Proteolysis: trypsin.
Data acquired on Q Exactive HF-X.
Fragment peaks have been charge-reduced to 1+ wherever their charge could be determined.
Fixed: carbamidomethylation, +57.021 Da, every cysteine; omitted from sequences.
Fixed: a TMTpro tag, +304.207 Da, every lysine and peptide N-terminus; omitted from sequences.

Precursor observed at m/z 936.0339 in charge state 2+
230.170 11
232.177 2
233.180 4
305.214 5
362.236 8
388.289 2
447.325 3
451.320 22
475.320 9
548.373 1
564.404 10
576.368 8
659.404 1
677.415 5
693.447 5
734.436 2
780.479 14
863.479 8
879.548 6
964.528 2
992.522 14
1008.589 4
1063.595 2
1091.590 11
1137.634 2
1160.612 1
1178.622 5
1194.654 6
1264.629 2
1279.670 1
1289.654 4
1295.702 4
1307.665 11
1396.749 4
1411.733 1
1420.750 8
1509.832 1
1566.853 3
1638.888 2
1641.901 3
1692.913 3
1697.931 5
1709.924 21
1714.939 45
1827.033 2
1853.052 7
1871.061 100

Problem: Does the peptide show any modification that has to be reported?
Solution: Negative.

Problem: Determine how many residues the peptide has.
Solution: Peptide length = 12 residues.

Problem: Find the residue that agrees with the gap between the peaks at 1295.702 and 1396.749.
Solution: The peaks are 101.047 apart, matching threonine (T) with residue mass 101.048.

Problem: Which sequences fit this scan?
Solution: GLTTGEEVSEIK
Reliability: very high, 99%

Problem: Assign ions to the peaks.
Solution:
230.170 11 n/a
232.177 2 n/a
233.180 4 n/a
305.214 5 tag ion
362.236 8 b1
388.289 2 n/a
447.325 3 a2
451.320 22 y1
475.320 9 b2
548.373 1 a3
564.404 10 y2
576.368 8 b3
659.404 1 b4-18
677.415 5 b4
693.447 5 y3
734.436 2 b5
780.479 14 y4
863.479 8 b6
879.548 6 y5
964.528 2 a7
992.522 14 b7
1008.589 4 y6
1063.595 2 a8
1091.590 11 b8
1137.634 2 y7
1160.612 1 b9-18
1178.622 5 b9
1194.654 6 y8
1264.629 2 n/a
1279.670 1 a10
1289.654 4 b10-18
1295.702 4 y9
1307.665 11 b10
1396.749 4 y10
1411.733 1 n/a
1420.750 8 b11
1509.832 1 y11
1566.853 3 n/a
1638.888 2 n/a
1641.901 3 n/a
1692.913 3 n/a
1697.931 5 n/a
1709.924 21 n/a
1714.939 45 n/a
1827.033 2 n/a
1853.052 7 n/a
1871.061 100 prec

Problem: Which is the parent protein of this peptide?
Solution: Probable 2-oxoglutarate dehydrogenase E1 component DHKTD1, mitochondrial (LOC103051773, A0A9F2RDW5), residues 34 to 45.

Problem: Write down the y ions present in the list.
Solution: y1, y2, y3, y4, y5, y6, y7, y8, y9, y10 and y11.

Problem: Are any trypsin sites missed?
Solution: No missed cleavages.